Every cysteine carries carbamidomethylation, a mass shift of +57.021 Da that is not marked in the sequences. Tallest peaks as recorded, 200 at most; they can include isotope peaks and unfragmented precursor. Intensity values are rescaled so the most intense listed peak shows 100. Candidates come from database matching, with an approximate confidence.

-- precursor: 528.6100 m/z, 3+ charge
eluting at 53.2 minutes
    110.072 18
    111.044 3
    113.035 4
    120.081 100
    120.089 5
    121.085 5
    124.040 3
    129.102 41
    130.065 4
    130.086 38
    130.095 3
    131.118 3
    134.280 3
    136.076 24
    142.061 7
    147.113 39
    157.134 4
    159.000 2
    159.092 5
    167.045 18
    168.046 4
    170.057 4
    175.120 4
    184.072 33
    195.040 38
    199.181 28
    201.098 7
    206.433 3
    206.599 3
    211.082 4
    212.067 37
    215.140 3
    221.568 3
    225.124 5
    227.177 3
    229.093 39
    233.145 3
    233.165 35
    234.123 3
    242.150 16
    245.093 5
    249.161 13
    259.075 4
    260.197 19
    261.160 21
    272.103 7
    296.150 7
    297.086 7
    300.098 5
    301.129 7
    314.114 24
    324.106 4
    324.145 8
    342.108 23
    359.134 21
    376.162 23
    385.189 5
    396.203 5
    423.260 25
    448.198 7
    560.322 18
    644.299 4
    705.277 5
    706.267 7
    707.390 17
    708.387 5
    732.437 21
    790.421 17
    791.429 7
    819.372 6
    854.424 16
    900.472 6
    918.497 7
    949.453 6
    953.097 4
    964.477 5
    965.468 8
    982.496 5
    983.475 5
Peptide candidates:
1) NNFLIQM(ox)FHYIK - 90%
Mods: oxidation on M7
Precursor error: +7.3 ppm
Intensity explained: 63%
Cleavages seen: 8 of 11
Protein: Aspartoacylase (ASPA, P45381)
Protein positions: 133-144
Taxon: Homo sapiens
Precursor neutral mass: 1582.808 Da
Matched peaks: 120.08 F immonium, 129.10 y1-H2O, 147.11 y1, 229.09 b2, 130.09 y1-NH3, 212.07 b2-NH3, 233.17 int. FL-CO, 199.18 int. LI-CO, 423.26 y3, 136.08 Y immonium, 376.16 b3, 261.16 int. FL, 359.13 b3-NH3, 260.20 y2, 560.32 y4, 110.07 H immonium, 790.42 y6-CH4SO, 707.39 y5, 242.15 int. IQ, 854.42 y6, 448.20 int. FHY, 791.43 y6-CH4SO 13C, 301.13 int. HY, 201.10 a2, 708.39 y5 13C, 121.09 F immonium 13C, 211.08 b2-H2O, 227.18 int. LI

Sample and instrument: Sample from Homo sapiens. The digest was prepared with trypsin. MS/MS fragmentation: HCD.